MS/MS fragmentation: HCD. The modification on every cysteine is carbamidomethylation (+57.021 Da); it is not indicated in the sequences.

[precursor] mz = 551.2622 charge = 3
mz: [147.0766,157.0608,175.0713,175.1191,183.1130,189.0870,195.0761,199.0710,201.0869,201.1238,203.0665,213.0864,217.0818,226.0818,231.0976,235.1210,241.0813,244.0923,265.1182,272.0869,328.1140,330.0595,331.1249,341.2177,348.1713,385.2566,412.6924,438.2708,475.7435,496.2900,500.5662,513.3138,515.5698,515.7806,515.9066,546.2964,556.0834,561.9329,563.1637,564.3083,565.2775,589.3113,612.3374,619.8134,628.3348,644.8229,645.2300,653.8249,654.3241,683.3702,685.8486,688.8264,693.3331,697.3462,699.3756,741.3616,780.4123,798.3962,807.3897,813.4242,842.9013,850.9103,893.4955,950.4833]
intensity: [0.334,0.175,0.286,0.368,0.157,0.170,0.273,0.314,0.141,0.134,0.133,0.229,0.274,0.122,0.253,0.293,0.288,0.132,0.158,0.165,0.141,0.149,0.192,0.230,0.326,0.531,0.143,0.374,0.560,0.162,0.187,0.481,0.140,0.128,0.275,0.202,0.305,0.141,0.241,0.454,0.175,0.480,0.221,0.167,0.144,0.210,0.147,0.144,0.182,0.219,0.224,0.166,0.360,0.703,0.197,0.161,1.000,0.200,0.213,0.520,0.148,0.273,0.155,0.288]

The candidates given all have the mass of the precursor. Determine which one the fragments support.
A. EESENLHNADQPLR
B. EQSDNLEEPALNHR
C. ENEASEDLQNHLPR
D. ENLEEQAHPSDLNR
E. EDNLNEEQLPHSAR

A
Match counts for b and y ions: 11 for A, 2 for B, 3 for C, 2 for D and 1 for E.

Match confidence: secure, 99%
Peak annotations:
ion	m/z
y(1)	175.1191
a(2)	231.0976
b(2)-H2O	241.0813
b(3)-H2O	328.1140
internal SEN	331.1249
y(3)	385.2566
y(8)(2+)	475.7435
y(4)-NH3	496.2900
y(4)	513.3138
y(10)(2+)	589.3113
y(5)	628.3348
y(11)-H2O(2+)	644.8229
y(11)(2+)	653.8249
y(11)(2+) 13C	654.3241
y(12)-NH3(2+)	688.8264
y(12)(2+)	697.3462
y(6)	699.3756
y(7)	813.4242
y(8)	950.4833